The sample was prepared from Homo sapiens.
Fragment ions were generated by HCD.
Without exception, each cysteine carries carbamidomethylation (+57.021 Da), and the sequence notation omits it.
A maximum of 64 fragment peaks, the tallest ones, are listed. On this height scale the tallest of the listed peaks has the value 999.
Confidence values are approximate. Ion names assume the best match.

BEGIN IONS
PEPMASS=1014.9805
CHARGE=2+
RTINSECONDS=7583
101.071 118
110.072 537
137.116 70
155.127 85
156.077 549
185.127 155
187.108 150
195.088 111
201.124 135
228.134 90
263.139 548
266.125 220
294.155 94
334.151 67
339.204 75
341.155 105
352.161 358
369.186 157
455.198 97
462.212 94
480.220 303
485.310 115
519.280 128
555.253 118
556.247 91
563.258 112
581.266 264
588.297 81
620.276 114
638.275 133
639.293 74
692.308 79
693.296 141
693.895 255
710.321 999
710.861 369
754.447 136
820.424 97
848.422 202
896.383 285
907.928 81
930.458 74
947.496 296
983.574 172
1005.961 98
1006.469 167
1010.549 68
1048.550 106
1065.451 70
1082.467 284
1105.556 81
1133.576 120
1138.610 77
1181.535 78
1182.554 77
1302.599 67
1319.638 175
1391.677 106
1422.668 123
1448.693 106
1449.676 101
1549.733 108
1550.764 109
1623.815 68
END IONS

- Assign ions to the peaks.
  156.077 (y1 +H); 341.155 (y3 +GQ); 455.198 (y4 +N); 556.247 (y5 +T); 710.321 (y7 +PG); 896.383 (y9 +GE); 1082.467 (y10 +W); 1181.535 (y11 +V); 1391.677 (y13 +PI); 1448.693 (y14 +G); 1549.733 (y15 +T); 907.928 (y17 2+ +HQ); 352.161 (b3 +VDH); 480.220 (b4 +Q); 581.266 (b5 +T); 848.422 (b8 +GPI); 947.496 (b9 +V); 1133.576 (b10 +W); 1319.638 (b12 +GE); 266.125 (y2-H2O); 692.308 (y7-H2O); 693.296 (y7-NH3); 1065.451 (y10-NH3); 639.293 (y12-NH3 2+); 334.151 (b3-H2O); 462.212 (b4-H2O); 563.258 (b5-H2O); 620.276 (b6-H2O); 930.458 (b9-NH3); 1302.599 (b12-NH3); 187.108 (a2); 1005.961 (parent-H2O 2+); 1006.469 (parent-NH3 2+); 555.253 (internal-PGTNGQ); 101.071 (imm. Q); 110.072 (imm. H)

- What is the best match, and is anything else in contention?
  VDHQTGPIVWGEPGTNGQH (prob. 0.99)

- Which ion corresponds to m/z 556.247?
  Identity of m/z 556.247: y5 - the last 5 residues (TNGQH), charge 1+.

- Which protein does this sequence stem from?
  Glucose-6-phosphate isomerase (GPI, P06744), residues 371 to 389.